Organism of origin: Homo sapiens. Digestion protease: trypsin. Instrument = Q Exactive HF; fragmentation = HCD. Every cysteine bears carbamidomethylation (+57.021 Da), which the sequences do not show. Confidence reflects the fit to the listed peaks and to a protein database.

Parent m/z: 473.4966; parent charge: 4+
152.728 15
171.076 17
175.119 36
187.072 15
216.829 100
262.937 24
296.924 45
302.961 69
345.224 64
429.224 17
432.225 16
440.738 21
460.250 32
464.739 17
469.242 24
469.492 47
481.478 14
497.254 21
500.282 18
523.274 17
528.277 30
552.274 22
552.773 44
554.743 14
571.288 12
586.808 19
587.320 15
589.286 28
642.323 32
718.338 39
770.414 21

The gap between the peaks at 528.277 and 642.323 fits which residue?
Taking the difference yields 114.046, in agreement with asparagine (N), residue mass 114.043.

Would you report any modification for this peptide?
None.

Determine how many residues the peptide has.
A total of 15 residues.

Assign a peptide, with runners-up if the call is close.
LREENKQFKEEDGLR
Conf.: secure

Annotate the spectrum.
y3 at 345.224 | prec-NH3^4 M+1 at 469.492 | y9-NH3^2 at 552.773 | y6 at 718.338 | y1 at 175.119 | b5 at 642.323 | y4 at 460.250 | b4 at 528.277 | y5 at 589.286 | prec-NH3^4 at 469.242 | y9-H2O^2 at 552.274 | b6 at 770.414 | b7-H2O^2 at 440.738 | y8^2 at 497.254 | a4 at 500.282 | b8^2 at 523.274 | b9^2 at 587.320 | y5-H2O at 571.288

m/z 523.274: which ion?
At m/z 523.274 the ion is b8^2, which denotes the first 8 residues (LREENKQF), charge 2+.

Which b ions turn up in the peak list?
b4, b5, b6, b8 and b9.

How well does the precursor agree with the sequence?
Calc. m/z 473.4972, error -1.2 ppm.

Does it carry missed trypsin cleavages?
The missed-cleavage count is 3, with no cut after R2, K6 and K9.